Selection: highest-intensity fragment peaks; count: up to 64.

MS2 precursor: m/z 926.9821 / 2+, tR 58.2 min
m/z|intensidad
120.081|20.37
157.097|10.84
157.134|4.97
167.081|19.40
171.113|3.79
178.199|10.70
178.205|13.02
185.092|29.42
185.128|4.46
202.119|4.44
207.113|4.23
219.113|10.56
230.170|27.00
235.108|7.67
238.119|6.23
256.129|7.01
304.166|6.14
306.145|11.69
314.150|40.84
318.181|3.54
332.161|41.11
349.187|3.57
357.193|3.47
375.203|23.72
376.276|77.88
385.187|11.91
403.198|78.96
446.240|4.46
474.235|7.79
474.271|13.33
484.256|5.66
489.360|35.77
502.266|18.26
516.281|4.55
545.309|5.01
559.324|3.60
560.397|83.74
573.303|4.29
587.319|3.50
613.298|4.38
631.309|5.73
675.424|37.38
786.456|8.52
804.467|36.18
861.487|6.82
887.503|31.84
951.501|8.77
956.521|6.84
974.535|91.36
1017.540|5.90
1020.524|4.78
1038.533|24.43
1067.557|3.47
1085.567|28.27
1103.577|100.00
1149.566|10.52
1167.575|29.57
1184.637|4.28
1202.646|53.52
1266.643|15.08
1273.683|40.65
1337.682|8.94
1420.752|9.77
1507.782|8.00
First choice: IAPSFAVESM(+15.99)EDALK(+229.16) (prob. 99%)
Modifications: oxidation on M10 and a TMT 6/10/11-plex tag on K15
Chemical formula: C79[13C]4H134N17[15N]O27S
Monoisotopic mass: 1851.9491 Da
Matched intensity: 79%
From protein: Carbamoyl-phosphate synthase [ammonia], mitochondrial (Cps1, Q8C196)
Species: Mus musculus
Peaks accounted for: 1103.58 -> y8-CH4SO+ | 974.54 -> y7-CH4SO+ | 560.40 -> y3+ | 403.20 -> APSF internal | 376.28 -> y1+ | 1202.65 -> y9-CH4SO+ | 332.16 -> PSF internal | 314.15 -> PSF-H2O internal | 1273.68 -> y10-CH4SO+ | 675.42 -> y4+ | 804.47 -> y5+ | 489.36 -> y2+ | 887.50 -> y6-CH4SO+ | 1167.58 -> y8+ | 230.17 -> cleaved tag | 1038.53 -> y7+ | 120.08 -> imm F | 502.27 -> PSFAV internal | 1266.64 -> y9+ | 306.15 -> SFA internal | 1149.57 -> y8-H2O+ | 1420.75 -> y11-CH4SO+ | 1337.68 -> y10+ | 951.50 -> y6+ | 786.46 -> y5-H2O+ | 1507.78 -> y12-CH4SO+ | 256.13 -> APS internal | 238.12 -> APS-H2O internal | 631.31 -> PSFAVE internal | 157.13 -> a2+ | 1020.52 -> y7-H2O+ | 516.28 -> b5+ | 185.13 -> b2+ | 559.32 -> a6+ | 318.18 -> FAV internal | 587.32 -> b6+

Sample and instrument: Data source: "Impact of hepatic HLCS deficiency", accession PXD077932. Taxonomy: Mus musculus. Sample details: run type: fraction series; material: liver; genotype: Hlcs floxed; time: 24 h fasted; tmt mix: eGFP-injected control and iCre-injected Hlcs liver knockout; fraction: 19. The peptides result from digestion with trypsin. Data were collected with HCD fragmentation on Orbitrap Fusion Lumos.